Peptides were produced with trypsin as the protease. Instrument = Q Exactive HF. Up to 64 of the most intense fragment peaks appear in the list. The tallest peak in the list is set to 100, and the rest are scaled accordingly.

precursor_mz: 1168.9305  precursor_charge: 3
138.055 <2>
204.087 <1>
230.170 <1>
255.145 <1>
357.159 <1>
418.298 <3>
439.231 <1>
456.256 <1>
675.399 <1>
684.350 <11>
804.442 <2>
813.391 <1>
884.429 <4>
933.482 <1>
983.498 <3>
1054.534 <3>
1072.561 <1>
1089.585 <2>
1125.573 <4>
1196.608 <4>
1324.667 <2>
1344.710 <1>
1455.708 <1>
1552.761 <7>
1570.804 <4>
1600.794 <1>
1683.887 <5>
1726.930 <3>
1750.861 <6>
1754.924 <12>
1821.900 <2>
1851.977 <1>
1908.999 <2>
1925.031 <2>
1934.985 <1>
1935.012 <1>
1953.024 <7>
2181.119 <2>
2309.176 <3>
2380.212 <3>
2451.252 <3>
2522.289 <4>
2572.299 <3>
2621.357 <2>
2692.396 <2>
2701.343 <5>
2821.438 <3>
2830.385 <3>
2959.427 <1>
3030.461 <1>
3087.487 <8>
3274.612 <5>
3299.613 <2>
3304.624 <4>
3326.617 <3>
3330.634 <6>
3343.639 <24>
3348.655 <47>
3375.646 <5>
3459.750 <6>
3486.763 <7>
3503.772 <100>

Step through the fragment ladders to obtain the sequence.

The precursor, m/z 1168.9305 with charge state 3+, has neutral mass 3503.770 Da.

The y ladder begins at 19.018 (water plus a proton) and is read from the C-terminus:
y? 456.256: +437.238 = a gap that this step does not resolve
y? 684.350: +228.094 = a gap, perhaps D + L/I, or E + V, or M + P, or N + N
y? 813.391: +129.041 = E
y? 884.429: +71.038 = A
y? 983.498: +99.069 = V
y? 1054.534: +71.036 = A
y? 1125.573: +71.039 = A
y? 1196.608: +71.035 = A
y? 1324.667: +128.059 = Q
y? 1455.708: +131.041 = M
y? 1552.761: +97.053 = P
y? 1750.861: +198.100 = a gap, perhaps P + T
y? 1821.900: +71.039 = A
y? 1934.985: +113.085 = L/I
y? 2572.299: +637.314 = a gap that this step does not resolve
y? 2701.343: +129.044 = E
y? 2830.385: +129.042 = E
y? 2959.427: +129.042 = E
y? 3030.461: +71.034 = A
y? 3087.487: +57.026 = G
Gap from the last y ion to MH+: 417.29 = L/I with the terminal +304.21

b ladder from the N-terminus, baseline proton = 1.007:
b1 418.298: +417.291 = L/I with the terminal +304.21
b? 675.399: +257.101 = a gap, perhaps A + W, or C(+57.02) + P, or E + Q
b? 804.442: +129.043 = E
b? 933.482: +129.040 = E
b? 1089.585: +156.103 = R
b? 1344.710: +255.125 = a gap that this step does not resolve
b? 1570.804: +226.094 = a gap, perhaps E + P
b? 1683.887: +113.083 = L/I
b? 1754.924: +71.037 = A
b? 1851.977: +97.053 = P
b? 1953.024: +101.047 = T
b? 2181.119: +228.095 = a gap, perhaps D + L/I, or E + V, or M + P, or N + N
b? 2309.176: +128.057 = Q
b? 2380.212: +71.036 = A
b? 2451.252: +71.040 = A
b? 2522.289: +71.037 = A
b? 2621.357: +99.068 = V
b? 2692.396: +71.039 = A
b? 2821.438: +129.042 = E

Combined: [TMTpro]-LGAEEER<gap 255.125><gap 226.094>LAPTPMQAAAVAE<gap 228.094><gap 437.238>. These steps give only the mass of each gap. I and L are not distinguished.

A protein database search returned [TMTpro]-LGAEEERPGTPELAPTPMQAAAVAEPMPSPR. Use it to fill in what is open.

255.125 = PGT (calculated 255.122)
226.094 = PE (calculated 226.095)
228.094 = PM (calculated 228.093)
437.238 = PSPR (calculated 437.239)
Whole peptide: calculated 3503.771 Da, measured 3503.770.

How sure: secure, 99%
Peak annotations: y4 456.256, y6 684.350, y7 813.391, y8 884.429, y9 983.498, y10 1054.534, y11 1125.573, y12 1196.608, y13 1324.667, y14 1455.708, y15 1552.761, y17 1750.861, y18 1821.900, y19 1934.985, y25 2572.299, y26 2701.343, y27 2830.385, y28 2959.427, y29 3030.461, y30 3087.487, b1 418.298, b4 675.399, b5 804.442, b6 933.482, b7 1089.585, b10 1344.710, b12 1570.804, b13 1683.887, b14 1754.924, b15 1851.977, b16 1953.024, b18 2181.119, b19 2309.176, b20 2380.212, b21 2451.252, b22 2522.289, b23 2621.357, b24 2692.396, b25 2821.438, y2-17 255.145, y4-17 439.231, b7-17 1072.561, b16-18 1935.012, a14 1726.930, a16 1925.031, int PMQ 357.159